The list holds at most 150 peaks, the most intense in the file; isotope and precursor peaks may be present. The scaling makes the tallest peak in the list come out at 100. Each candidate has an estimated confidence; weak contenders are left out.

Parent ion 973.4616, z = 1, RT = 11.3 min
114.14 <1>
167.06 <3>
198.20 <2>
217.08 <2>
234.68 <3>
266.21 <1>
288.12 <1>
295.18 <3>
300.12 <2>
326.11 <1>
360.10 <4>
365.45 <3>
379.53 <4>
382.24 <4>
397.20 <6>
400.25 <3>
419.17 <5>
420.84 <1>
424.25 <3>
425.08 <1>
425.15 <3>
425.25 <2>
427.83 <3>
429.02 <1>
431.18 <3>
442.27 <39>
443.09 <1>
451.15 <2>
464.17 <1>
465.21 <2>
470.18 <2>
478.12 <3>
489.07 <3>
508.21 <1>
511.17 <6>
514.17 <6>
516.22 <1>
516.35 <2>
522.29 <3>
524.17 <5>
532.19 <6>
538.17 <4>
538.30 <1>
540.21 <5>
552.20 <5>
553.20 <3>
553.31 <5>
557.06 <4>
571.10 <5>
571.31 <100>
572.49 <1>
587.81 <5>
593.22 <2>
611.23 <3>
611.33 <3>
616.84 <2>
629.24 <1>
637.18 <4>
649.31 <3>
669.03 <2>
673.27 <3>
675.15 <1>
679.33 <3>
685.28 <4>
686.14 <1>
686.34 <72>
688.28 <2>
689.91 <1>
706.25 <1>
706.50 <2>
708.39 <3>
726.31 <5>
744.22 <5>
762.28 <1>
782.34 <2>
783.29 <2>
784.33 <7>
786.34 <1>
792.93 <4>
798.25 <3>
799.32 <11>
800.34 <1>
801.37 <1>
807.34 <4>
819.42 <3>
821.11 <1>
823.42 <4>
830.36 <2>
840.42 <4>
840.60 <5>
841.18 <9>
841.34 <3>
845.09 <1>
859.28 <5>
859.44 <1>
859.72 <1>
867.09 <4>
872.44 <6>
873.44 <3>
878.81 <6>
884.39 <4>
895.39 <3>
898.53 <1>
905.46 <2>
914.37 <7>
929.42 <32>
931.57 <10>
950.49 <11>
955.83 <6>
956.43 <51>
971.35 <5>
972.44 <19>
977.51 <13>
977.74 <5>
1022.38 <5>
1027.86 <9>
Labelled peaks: 442.27 is y(4), 571.31 is y(5), 686.34 is y(6), 801.37 is y(7), 288.12 is b(3), 532.19 is b(5), 629.24 is b(6), 553.31 is y(5)-H2O, 514.17 is b(5)-H2O, 611.23 is b(6)-H2O, 956.43 is p-NH3, 360.10 is DDE internal, 397.20 is EPLG internal
Hits:
* TADDEPLGR (90%)
Elemental formula: C39H64N12O17
Cleavages seen: 5 of 8
Protein match: Peptidyl-prolyl cis-trans isomerase A (Ppia, P17742)
Protein positions: 11-19
Precursor neutral mass: 972.454 Da

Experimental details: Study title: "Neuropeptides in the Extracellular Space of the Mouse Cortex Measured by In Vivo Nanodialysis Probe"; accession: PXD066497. Taxon: Mus musculus. Was there a digestion step? No, the peptides were measured without protease treatment. For these measurements the instrument was timsTOF Pro.